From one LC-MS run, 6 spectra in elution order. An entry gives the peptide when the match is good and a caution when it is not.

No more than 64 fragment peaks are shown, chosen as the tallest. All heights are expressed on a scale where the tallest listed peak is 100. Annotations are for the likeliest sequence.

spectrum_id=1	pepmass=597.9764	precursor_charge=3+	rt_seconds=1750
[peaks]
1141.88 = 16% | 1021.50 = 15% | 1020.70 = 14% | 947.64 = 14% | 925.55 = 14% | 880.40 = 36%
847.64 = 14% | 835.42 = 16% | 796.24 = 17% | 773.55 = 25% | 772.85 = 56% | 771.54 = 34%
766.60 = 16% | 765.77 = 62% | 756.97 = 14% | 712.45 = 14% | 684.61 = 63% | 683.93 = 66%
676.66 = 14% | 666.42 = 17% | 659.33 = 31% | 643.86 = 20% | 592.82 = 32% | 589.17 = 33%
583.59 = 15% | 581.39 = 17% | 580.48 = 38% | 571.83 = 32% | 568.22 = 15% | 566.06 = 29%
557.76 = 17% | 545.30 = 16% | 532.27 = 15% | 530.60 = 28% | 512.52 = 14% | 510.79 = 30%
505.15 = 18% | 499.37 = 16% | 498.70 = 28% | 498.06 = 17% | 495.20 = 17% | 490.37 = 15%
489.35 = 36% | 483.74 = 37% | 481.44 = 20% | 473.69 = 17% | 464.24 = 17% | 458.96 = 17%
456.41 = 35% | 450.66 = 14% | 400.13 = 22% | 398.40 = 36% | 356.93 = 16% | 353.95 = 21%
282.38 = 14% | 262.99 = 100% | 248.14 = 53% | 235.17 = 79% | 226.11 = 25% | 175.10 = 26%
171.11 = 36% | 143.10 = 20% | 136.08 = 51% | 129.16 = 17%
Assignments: 262.99 (b2+) | 235.17 (a2+) | 683.93 (y13++) | 765.77 (y14++ or b14++) | 136.08 (imm(Y)) | 489.35 (y5+) | 398.40 (a3+) | 456.41 (y13+++) | 771.54 (y8+) | 175.10 (y1+) | 1021.50 (b8+) | 490.37 (y5+ isotope)
Call: VYYPQKNQPNAGGLSR
Conf.: 0.85
Other candidates: n/a
Mass error: +0.6 ppm

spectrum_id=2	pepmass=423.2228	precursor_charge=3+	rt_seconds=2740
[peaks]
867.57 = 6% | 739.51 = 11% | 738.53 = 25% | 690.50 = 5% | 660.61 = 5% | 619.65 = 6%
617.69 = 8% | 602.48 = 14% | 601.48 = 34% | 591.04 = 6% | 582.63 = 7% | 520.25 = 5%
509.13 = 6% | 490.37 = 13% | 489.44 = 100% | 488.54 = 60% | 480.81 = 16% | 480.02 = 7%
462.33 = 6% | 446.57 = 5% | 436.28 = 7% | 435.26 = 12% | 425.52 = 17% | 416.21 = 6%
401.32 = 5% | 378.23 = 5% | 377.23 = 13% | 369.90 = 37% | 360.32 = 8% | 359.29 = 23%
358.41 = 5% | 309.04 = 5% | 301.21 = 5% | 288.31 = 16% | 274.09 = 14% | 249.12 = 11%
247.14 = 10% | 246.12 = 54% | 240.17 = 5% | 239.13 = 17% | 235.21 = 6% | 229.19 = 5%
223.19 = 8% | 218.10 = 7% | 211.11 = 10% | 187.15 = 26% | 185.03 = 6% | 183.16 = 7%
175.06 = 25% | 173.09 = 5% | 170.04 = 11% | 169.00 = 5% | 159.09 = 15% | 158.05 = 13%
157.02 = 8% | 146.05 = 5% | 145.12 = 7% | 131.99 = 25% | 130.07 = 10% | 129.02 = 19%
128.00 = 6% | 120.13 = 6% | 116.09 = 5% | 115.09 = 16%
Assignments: 488.54 (y4+) | 246.12 (a2+) | 369.90 (y6++) | 601.48 (y5+) | 175.06 (y1+) | 738.53 (y6+) | 359.29 (y3+) | 288.31 (y2+) | 159.09 (imm(W)) | 274.09 (b2+) | 602.48 (y5+ isotope) | 739.51 (y6+ isotope) | 360.32 (y3+ isotope) | 591.04 (y9++) | 301.21 (y5++)
Call: SWQQHLEALR
Conf.: 0.98
Other candidates: n/a
Mass error: -0.3 ppm

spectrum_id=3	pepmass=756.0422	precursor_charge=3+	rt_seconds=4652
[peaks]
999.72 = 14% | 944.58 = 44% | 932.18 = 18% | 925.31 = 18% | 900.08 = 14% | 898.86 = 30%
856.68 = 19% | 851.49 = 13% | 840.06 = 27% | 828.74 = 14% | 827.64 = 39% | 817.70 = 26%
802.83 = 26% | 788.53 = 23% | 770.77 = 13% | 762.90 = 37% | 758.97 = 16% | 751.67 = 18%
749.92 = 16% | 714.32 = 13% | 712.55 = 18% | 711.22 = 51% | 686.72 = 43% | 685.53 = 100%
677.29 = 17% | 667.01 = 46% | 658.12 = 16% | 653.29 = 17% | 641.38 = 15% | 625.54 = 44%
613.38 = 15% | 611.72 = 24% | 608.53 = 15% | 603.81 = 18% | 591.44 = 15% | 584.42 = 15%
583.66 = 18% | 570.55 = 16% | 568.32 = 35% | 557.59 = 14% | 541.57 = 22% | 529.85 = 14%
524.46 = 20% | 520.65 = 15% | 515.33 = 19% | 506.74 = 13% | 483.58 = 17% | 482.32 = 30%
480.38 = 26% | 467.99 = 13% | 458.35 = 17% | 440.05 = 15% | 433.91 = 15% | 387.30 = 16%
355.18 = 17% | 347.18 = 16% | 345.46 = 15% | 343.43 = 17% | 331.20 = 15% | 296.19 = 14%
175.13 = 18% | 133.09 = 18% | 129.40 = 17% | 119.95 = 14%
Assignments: -
Call: no reliable match

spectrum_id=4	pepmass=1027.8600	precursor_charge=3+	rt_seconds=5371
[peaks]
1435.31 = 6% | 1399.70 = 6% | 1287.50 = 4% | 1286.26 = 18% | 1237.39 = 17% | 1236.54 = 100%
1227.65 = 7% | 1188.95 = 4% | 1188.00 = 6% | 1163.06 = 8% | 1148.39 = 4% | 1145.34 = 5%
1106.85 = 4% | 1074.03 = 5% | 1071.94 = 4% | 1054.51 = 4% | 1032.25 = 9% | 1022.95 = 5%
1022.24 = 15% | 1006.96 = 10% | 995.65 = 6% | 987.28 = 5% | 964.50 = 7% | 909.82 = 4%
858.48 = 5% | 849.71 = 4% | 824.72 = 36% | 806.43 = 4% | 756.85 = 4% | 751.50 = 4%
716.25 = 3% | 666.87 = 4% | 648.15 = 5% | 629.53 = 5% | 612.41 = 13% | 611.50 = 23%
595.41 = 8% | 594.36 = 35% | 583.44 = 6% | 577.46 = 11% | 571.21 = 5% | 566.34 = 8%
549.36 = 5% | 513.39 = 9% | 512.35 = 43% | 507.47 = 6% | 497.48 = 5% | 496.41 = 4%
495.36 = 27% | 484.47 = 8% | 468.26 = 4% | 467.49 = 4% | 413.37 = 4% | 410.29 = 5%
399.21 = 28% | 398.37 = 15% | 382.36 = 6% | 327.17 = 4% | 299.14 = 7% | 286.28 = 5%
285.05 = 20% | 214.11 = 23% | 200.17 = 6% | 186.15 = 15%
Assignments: -
Call: unknown

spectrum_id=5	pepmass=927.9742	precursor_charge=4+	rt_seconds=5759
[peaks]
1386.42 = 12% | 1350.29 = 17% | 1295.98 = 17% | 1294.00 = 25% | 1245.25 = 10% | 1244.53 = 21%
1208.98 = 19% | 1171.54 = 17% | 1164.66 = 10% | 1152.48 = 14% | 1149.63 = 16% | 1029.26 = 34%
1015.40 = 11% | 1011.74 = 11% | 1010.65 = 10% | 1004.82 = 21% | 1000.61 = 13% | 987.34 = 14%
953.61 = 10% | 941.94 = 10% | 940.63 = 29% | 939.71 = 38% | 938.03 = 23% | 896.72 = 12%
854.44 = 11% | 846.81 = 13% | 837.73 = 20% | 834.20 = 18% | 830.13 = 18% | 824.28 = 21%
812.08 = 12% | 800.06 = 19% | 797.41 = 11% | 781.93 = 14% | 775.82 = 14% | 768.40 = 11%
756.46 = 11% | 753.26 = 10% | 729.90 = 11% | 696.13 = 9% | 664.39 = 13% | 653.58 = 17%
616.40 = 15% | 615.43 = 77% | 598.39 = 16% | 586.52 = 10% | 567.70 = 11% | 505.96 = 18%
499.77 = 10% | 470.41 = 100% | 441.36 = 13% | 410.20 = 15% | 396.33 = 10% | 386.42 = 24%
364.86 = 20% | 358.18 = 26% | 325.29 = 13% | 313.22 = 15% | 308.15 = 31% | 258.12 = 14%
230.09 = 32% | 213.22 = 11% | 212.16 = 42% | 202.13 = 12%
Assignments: -
Call: no confident match

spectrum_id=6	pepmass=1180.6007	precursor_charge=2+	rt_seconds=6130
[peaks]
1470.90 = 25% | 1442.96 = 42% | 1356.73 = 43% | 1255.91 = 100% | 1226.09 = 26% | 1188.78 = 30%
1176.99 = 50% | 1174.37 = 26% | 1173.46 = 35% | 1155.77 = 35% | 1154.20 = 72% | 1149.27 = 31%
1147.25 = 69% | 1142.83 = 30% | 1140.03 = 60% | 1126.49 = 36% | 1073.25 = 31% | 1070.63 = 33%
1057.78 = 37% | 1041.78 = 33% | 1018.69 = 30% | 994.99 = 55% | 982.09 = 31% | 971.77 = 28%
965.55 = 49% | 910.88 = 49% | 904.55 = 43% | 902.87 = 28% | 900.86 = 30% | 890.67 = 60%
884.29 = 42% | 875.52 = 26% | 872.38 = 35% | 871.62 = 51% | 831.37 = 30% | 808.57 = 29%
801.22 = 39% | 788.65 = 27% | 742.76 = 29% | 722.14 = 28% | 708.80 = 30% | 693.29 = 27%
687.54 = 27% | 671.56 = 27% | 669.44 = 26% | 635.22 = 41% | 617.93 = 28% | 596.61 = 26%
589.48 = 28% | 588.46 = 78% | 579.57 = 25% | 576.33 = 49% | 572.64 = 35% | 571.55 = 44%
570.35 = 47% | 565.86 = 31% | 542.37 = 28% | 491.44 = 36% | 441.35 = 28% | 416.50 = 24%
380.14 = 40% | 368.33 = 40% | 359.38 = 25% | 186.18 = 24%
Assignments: -
Call: none found

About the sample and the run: The sample was taken from Methylorubrum extorquens PA1. Sample conditions: strain: PA1; material: bacterial cells. The protein sample was treated with trypsin for digestion. MS/MS on Orbitrap Fusion, fragmentation by HCD. Fragments were measured at unit resolution, so match them within 0.5 m/z.